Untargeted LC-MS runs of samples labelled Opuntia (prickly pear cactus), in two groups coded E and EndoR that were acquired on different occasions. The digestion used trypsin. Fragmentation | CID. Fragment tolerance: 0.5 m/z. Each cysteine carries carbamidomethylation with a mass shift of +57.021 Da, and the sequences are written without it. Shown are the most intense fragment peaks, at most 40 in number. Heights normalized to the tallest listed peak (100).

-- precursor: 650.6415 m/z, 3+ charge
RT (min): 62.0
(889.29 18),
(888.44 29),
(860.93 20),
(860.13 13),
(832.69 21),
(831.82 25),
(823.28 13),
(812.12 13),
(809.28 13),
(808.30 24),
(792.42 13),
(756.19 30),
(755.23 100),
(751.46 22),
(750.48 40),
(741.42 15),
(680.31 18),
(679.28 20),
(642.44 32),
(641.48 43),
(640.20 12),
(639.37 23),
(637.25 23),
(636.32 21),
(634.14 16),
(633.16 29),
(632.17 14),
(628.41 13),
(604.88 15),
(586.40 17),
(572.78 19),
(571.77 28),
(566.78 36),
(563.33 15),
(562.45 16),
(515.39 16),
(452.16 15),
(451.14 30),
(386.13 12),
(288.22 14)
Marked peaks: y2 at 288.22 | y3 at 451.14 | y5 at 679.28 | y6 at 808.30 | y10^2 at 641.48 | b9^2 at 515.39 | b10^2 at 571.77 | b11^2 at 636.32 | b13^2 at 750.48 | b14^2 at 831.82 | b15^2 at 888.44 | b13-H2O^2 at 741.42 | a7 at 755.23 | y6 iso1 at 809.28
Peptide call: HVAETMNMDLEDLYIR, high, 90%
Theoretical neutral mass: 1948.9023 Da | Precursor error: +0.2 ppm | Cleavages seen: 7 of 15 | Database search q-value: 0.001 | Measured neutral mass: 1948.903 Da